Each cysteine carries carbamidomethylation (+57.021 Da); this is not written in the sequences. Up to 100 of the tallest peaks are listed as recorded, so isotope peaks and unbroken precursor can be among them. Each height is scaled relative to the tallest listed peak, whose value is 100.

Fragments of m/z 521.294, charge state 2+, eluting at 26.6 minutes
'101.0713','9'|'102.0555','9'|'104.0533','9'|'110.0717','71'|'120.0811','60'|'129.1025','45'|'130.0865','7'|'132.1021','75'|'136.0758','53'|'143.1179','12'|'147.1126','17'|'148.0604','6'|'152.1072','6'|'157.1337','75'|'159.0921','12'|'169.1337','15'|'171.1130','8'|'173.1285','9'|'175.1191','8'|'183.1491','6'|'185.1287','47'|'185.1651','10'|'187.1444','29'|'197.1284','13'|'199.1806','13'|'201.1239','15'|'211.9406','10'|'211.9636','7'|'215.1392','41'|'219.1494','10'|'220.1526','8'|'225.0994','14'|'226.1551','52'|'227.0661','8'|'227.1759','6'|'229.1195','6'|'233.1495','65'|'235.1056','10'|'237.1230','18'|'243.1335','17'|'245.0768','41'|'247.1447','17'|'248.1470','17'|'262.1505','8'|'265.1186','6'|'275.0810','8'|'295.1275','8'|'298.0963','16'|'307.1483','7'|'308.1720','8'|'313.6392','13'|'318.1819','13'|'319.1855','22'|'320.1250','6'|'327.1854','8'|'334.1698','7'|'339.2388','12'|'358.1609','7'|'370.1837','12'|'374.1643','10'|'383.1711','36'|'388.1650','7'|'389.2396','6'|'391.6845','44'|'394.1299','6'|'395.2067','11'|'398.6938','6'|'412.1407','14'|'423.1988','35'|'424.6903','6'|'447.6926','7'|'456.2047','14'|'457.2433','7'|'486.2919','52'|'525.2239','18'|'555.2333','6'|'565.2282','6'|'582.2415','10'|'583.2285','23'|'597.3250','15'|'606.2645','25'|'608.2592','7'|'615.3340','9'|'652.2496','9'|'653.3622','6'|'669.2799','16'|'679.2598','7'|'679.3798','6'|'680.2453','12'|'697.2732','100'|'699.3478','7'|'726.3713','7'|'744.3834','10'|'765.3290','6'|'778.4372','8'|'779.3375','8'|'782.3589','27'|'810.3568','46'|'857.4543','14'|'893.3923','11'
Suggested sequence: ALLEEPKLE
Assignment confidence: high
Formula: C47H80N10O16 | Cleavages seen: 6 of 8 | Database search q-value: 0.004 | Species: Saccharomyces cerevisiae
Marked peaks: 102.0555 = imm(E) | 148.0604 = y1 | 157.1337 = a2 | 185.1287 = b2 | 243.1335 = y2-H2O | 308.1720 = y5++ | 389.2396 = y3 | 486.2919 = y4 | 597.3250 = y5-H2O | 615.3340 = y5 | 726.3713 = y6-H2O | 744.3834 = y6 | 857.4543 = y7

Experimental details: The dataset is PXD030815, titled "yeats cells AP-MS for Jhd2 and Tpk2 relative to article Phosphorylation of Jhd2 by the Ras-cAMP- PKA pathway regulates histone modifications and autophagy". Origin (species): Saccharomyces cerevisiae. Experimental condition: material: affinity-purified protein complexes from cell lysate; medium: YPD rich medium; time: grown to OD600 1.0; extract: anti-FLAG or IgG bead affinity purification, on-bead trypsin digest. The protease used was trypsin. Spectra were acquired by HCD fragmentation; the instrument was Q Exactive HF.